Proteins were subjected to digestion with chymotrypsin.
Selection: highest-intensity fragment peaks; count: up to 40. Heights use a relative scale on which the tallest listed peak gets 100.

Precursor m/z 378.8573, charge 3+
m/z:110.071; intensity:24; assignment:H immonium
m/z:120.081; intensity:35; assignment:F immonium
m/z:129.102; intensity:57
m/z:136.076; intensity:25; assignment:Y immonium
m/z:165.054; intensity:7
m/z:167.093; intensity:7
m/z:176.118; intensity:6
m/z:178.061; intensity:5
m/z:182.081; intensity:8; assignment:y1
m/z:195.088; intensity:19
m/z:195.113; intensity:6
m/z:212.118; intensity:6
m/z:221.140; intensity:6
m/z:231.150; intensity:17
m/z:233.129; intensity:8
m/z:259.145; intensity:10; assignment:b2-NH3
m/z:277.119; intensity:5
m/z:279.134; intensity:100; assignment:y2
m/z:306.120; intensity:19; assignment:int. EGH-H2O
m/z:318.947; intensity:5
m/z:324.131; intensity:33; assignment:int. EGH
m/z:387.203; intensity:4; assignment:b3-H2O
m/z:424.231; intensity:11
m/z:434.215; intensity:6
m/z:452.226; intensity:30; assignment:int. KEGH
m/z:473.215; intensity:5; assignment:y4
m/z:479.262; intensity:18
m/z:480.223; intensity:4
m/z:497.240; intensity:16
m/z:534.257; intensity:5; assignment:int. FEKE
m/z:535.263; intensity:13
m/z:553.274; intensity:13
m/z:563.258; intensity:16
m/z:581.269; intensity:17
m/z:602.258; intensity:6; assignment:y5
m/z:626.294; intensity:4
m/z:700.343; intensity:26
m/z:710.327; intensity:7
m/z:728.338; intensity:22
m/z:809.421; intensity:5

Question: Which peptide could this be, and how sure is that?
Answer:
#1 KFEKEGHPY - 99%

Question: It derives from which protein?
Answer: Probable methylcrotonoyl-CoA carboxylase beta chain, mitochondrial (mccc-2, P34385), residues 557 to 565.

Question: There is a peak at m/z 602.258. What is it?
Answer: For m/z 602.258, the assignment is y5: the last 5 residues (EGHPY), charge 1+.